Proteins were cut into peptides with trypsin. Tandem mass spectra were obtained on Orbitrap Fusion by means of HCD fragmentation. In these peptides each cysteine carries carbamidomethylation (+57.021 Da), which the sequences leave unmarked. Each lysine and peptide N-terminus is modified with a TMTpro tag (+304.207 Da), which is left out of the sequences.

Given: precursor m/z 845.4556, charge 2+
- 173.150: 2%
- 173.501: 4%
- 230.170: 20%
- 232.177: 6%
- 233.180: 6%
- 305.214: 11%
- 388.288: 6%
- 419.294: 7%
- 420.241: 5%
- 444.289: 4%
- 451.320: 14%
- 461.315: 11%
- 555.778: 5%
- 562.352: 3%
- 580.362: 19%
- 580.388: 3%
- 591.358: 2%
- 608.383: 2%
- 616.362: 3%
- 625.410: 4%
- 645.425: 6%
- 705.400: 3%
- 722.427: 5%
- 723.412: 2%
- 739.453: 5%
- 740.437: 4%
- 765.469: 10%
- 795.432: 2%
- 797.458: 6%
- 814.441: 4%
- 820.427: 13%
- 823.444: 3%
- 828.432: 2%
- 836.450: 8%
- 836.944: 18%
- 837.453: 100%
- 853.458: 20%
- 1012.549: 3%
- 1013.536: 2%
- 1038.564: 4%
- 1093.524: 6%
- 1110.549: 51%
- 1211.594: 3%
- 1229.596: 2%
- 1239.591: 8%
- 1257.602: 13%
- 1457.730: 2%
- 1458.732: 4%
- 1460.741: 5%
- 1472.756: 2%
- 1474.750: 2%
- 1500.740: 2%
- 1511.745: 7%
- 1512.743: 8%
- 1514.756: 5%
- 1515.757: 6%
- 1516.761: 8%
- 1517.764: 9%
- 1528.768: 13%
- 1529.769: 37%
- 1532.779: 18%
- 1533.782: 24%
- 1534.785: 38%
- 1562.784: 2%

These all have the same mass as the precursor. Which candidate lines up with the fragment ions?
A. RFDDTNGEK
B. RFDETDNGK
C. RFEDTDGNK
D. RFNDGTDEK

D fits best. Count the b and y ions that match: 9 for A, 6 for B, 5 for C and 11 for D.

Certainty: near certain, 99%
Assignments: 451.320: y1+, 580.362: y2+, 853.458: y5+, 1229.596: y8+, 461.315: b1+, 608.383: b2+, 722.427: b3+, 837.453: b4+, 1110.549: b7+, 555.778: b7++, 1239.591: b8+, 562.352: y2-H2O+, 1211.594: y8-H2O+, 591.358: b2-NH3+, 705.400: b3-NH3+, 820.427: b4-NH3+, 1093.524: b7-NH3+, 580.388: a2+, 836.450: precursor-H2O++, 836.944: precursor-NH3++, 305.214: cleaved tag